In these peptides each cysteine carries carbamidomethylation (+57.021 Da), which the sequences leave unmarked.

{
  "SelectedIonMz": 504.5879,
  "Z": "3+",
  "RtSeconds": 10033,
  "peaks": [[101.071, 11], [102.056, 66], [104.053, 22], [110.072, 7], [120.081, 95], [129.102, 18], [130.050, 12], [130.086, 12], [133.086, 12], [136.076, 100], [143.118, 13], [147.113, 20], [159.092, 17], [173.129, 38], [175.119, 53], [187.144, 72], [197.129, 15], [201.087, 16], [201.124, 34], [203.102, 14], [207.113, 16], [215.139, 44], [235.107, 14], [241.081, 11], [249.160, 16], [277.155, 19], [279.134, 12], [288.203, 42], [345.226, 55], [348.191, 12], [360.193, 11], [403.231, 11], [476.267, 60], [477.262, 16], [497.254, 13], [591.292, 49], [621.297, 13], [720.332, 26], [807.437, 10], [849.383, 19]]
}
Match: TILTYAEEDMGLR
Probability: 99%
Other possibilities: none found
Mods: none
Elemental formula: C65H106N16O23S
Precursor mass error: +5.4 ppm
Intensity explained: 60%
Cleavages seen: 8 of 12
Protein match: Dedicator of cytokinesis protein 6 (DOCK6, Q96HP0)
Position in protein: 1531-1543
Protein's organism: Homo sapiens
Precursor neutral mass: 1510.742 Da
Fragment ions:
- immonium E, 102.06
- immonium M, 104.05
- immonium Y, 136.08
- y1, 175.12
- a2, 187.14
- b2-H2O, 197.13
- int. AE, 201.09
- int. YA-CO, 207.11
- b2, 215.14
- int. YA, 235.11
- y2, 288.20
- y3, 345.23
- y4, 476.27
- y5, 591.29
- y6, 720.33
- y7, 849.38

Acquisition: The specimen is from Homo sapiens. Sample details: material: colorectal tissue, microdissected cells (FFPE); clinical group: cancer. Enzyme: trypsin. The fragmentation method was HCD.